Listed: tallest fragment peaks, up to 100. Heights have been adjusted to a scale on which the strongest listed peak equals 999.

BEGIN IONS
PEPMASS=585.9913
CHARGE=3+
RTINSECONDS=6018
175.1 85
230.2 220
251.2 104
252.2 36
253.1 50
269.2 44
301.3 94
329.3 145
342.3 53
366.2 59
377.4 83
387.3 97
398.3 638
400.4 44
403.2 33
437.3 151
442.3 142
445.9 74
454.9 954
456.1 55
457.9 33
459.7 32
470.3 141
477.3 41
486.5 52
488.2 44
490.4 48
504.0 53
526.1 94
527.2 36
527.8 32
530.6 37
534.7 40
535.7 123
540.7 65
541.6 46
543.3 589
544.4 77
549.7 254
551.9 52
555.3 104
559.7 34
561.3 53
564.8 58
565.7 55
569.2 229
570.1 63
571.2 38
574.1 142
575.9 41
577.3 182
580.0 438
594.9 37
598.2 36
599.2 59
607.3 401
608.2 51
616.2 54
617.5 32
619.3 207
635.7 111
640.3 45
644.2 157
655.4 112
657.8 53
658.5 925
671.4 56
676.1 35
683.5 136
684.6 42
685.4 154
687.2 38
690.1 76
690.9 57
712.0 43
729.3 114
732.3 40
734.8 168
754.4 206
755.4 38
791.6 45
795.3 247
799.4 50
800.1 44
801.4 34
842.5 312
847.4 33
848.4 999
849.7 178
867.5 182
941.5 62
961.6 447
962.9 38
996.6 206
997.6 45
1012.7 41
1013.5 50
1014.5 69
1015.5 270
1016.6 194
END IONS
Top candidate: (+229.16)-FLEGGDLHDGVVLR (prob. 0.99)
Modified residues: a TMT 6/10/11-plex tag on the N-terminus; Calculated monoisotopic mass: 1754.9518 Da; Mass error: +0.1 ppm; Matched intensity: 53%; Bond coverage: 10 of 13; Protein match: FAD-dependent oxidoreductase (PAPYR_9498, A0ABQ8UCC9); Residues: 67-80; Species: Paratrimastix pyriformis; Order taken from the database: F1-L2, G4-D6
Fragment assignments: 175.1 [y1] | 387.3 [y3] | 486.5 [y4] | 543.3 [y5] | 658.5 [y6] | 795.3 [y7] | 398.3 [y7++] | 454.9 [y8++] | 569.2 [y11++] | 490.4 [b2] | 619.3 [b3] | 848.4 [b6] | 961.6 [b7] | 549.7 [b8++] | 607.3 [b9++] | 635.7 [b10++] | 685.4 [b11++] | 734.8 [b12++] | 580.0 [precursor-H2O+++] | 544.4 [y5 isotope]

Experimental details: Sample organism: Paratrimastix pyriformis. Sample conditions: material: cells; tmt channels: differential centrifugation subcellular fractions (LOPIT). The protease here was trypsin. The peptide ions were fragmented by CID; the mass spectrometer was Orbitrap Fusion. Low-resolution MS/MS; allow 0.5 m/z on fragment masses.